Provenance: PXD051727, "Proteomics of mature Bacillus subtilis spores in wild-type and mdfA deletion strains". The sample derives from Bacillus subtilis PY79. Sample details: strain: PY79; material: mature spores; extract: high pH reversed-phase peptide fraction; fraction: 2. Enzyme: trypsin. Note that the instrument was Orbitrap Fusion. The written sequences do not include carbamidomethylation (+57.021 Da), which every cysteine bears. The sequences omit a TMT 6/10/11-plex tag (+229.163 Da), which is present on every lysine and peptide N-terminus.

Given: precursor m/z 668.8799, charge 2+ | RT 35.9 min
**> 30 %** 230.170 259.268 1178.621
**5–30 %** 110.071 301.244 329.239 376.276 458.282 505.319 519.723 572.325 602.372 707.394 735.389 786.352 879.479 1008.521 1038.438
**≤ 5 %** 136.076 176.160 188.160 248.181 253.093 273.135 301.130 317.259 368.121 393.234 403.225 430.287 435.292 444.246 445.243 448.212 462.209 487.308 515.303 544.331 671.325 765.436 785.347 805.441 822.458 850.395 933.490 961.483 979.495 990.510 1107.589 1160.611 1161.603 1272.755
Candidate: VEGGYPEK (confidence 0.99)
Formula: C55[13C]8H99N11[15N]2O18; Mass error: +0.9 ppm; Explained intensity: 47%; Bonds covered: 7 of 7; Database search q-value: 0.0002; Observed mass: 1335.745 Da
Peak labels: imm Y at 136.08, whole tag at 230.17, a1 at 301.24, b1 at 329.24, y1 at 376.28, a2 at 430.29, b2 at 458.28, a3 at 487.31, y2 at 505.32, b3 at 515.30, a4 at 544.33, b4 at 572.33, y3 at 602.37, a5 at 707.39, b5 at 735.39, y4 at 765.44, y5 at 822.46, y6 at 879.48, a7 at 933.49, b7 at 961.48, y7-H2O at 990.51, y7 at 1008.52
Apparently also in the isolation window: YYDDHDYHYEK, charge 3, m/z 669.32; its peaks: b3 at 671.33, b4 at 786.35, y4 at 805.44, b6 at 1038.44